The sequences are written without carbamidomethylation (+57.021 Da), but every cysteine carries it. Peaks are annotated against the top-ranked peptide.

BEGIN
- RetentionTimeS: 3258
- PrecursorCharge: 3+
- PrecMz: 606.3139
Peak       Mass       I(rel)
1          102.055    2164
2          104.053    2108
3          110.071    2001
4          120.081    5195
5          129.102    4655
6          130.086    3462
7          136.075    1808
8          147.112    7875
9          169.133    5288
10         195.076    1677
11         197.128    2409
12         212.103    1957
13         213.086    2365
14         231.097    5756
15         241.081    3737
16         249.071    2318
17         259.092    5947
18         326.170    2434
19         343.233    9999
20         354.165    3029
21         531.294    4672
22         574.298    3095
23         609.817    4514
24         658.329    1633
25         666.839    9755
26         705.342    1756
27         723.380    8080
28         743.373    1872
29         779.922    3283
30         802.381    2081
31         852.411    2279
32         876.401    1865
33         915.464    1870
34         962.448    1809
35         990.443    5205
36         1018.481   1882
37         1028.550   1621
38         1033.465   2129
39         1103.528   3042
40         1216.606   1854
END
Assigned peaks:
ion	m/z
y1 +K	147.112
y3 +PV	343.233
y5 +GM	531.294
y7 +PD	743.373
y10 2+ +FRT	574.298
y11 2+ +A	609.817
y12 2+ +N	666.839
y13 2+ +L	723.380
y14 2+ +I	779.922
b2 +EE	259.092
y1-H2O	129.102
y1-NH3	130.086
y12-NH3 2+	658.329
b2-H2O	241.081
b3-H2O	354.165
a1	102.055
a2	231.097
internal PV-CO	169.133
internal PV	197.128
internal PD	213.086
immonium M	104.053
immonium F	120.081
Proposed peptide: EEILNAFRTPDGMPVK
Posterior probability: 99%
Alternative assignments: none close
Molecular formula: C80H129N21O25S; Backbone bonds with an ion: 9 of 15; Source protein: RNA-binding protein 6 (RBM6, P78332); Measured neutral mass: 1815.920 Da

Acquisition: The sample under study is from Homo sapiens. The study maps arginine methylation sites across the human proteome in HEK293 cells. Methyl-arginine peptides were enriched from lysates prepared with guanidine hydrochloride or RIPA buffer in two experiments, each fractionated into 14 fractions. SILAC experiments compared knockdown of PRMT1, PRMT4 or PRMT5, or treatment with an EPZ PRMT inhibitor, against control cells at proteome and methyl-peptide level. Conditions of this sample: strain: HEK293; material: cells; extract: total proteome; method: SILAC labelling; fraction: 07. The digest was prepared with trypsin. For these spectra the fragmentation method was HCD.